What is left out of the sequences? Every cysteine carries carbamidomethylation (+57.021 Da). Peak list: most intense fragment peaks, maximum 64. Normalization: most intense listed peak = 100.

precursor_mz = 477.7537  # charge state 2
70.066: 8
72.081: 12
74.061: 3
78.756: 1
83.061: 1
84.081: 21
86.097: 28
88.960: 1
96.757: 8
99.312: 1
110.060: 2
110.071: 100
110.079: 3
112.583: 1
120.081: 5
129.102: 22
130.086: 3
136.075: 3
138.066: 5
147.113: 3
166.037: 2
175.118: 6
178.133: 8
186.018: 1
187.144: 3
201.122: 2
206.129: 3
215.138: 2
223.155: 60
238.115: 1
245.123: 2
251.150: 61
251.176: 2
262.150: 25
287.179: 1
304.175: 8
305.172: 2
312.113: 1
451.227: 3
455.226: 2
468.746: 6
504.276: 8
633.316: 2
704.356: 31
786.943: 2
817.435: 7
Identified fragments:
175.118 y(1) +R
262.150 y(2) +S
504.276 y(4) +IE
633.316 y(5) +E
704.356 y(6) +A
817.435 y(7) +L
251.150 b(2) +HL
451.227 b(4) +AE
245.123 y(2)-NH3
304.175 b(3)-H2O
223.155 a(2)
468.746 precursor-H2O++
86.097 imm(L/I)
110.071 imm(H)
First choice: HLAEIESR
How sure: 0.99
Modifications: none
Formula: C40H67N13O14
Theoretical neutral mass: 953.4930 Da
Intensity explained: 72%
Cleavages seen: 6 of 7
Protein match: PSI domain-containing protein (TRIADDRAFT_59390, B3S4Y3)
Location: 126-133
Measured neutral mass: 953.493 Da

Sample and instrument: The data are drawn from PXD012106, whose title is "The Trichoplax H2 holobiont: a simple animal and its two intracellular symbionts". Species: Trichoplax sp. H2. Proteins were subjected to digestion with trypsin. MS instrument: Q Exactive | fragmentation: HCD.